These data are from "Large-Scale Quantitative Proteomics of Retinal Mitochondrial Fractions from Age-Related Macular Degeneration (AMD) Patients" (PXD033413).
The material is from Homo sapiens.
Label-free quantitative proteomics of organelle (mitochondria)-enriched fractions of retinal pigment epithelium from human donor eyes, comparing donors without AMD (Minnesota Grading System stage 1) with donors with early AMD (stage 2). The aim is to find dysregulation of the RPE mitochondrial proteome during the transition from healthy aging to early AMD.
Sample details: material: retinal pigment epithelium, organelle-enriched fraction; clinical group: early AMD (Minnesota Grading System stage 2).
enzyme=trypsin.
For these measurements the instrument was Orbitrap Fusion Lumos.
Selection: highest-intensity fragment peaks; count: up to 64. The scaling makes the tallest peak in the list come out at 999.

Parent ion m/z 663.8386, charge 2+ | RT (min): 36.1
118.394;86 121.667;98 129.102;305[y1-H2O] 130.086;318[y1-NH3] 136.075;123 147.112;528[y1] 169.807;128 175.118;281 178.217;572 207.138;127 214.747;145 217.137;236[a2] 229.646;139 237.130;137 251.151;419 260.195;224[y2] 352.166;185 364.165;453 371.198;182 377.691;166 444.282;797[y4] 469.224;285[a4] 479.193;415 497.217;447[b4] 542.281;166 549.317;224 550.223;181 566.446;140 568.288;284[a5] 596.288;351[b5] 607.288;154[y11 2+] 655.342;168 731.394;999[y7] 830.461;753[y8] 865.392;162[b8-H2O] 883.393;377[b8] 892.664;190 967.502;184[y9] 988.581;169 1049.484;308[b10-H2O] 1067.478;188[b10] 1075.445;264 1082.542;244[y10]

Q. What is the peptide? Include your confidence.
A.
1. LMDHVGTEPSIK (firm, 99%)